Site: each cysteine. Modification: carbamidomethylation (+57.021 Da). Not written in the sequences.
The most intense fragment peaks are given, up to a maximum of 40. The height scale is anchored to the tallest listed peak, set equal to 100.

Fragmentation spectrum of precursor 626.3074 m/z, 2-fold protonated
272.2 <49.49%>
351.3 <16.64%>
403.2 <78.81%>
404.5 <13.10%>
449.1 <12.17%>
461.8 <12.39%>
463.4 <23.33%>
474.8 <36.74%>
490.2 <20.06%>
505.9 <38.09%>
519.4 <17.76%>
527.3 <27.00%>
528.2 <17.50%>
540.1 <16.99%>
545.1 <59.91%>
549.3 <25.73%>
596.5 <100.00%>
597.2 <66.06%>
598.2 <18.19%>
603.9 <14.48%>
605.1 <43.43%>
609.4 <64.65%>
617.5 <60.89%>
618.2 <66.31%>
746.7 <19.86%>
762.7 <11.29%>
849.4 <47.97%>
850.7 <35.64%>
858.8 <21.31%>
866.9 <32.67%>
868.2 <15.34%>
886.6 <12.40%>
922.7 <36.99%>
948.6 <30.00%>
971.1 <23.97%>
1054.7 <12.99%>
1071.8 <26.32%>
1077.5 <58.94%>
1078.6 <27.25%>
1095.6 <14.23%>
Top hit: (+26)-HGERDVEVER 80%
Neutral mass: 1250.600 Da
Assigned peaks:
272.2 <49.49%> (n/a)
351.3 <16.64%> (n/a)
403.2 <78.81%> (y3+)
404.5 <13.10%> (n/a)
449.1 <12.17%> (n/a)
461.8 <12.39%> (n/a)
463.4 <23.33%> (n/a)
474.8 <36.74%> (b8++)
490.2 <20.06%> (n/a)
505.9 <38.09%> (n/a)
519.4 <17.76%> (n/a)
527.3 <27.00%> (n/a)
528.2 <17.50%> (n/a)
540.1 <16.99%> (n/a)
545.1 <59.91%> (y9++)
549.3 <25.73%> (n/a)
596.5 <100.00%> (n/a)
597.2 <66.06%> (n/a)
598.2 <18.19%> (n/a)
603.9 <14.48%> (n/a)
605.1 <43.43%> (n/a)
609.4 <64.65%> (n/a)
617.5 <60.89%> (p-H2O++)
618.2 <66.31%> (p-NH3++)
746.7 <19.86%> (n/a)
762.7 <11.29%> (n/a)
849.4 <47.97%> (b7+)
850.7 <35.64%> (n/a)
858.8 <21.31%> (n/a)
866.9 <32.67%> (n/a)
868.2 <15.34%> (n/a)
886.6 <12.40%> (n/a)
922.7 <36.99%> (n/a)
948.6 <30.00%> (b8+)
971.1 <23.97%> (n/a)
1054.7 <12.99%> (n/a)
1071.8 <26.32%> (n/a)
1077.5 <58.94%> (b9+)
1078.6 <27.25%> (b9+ isotope)
1095.6 <14.23%> (n/a)

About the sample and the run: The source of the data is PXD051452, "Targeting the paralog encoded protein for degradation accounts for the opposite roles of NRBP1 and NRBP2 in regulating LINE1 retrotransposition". This one is from Homo sapiens. The sample: strain: MCF-7; material: cells; extract: immunoprecipitate, in-gel trypsin digest. The digest was prepared with trypsin. Fragments were measured at unit resolution, so match them within 0.5 m/z.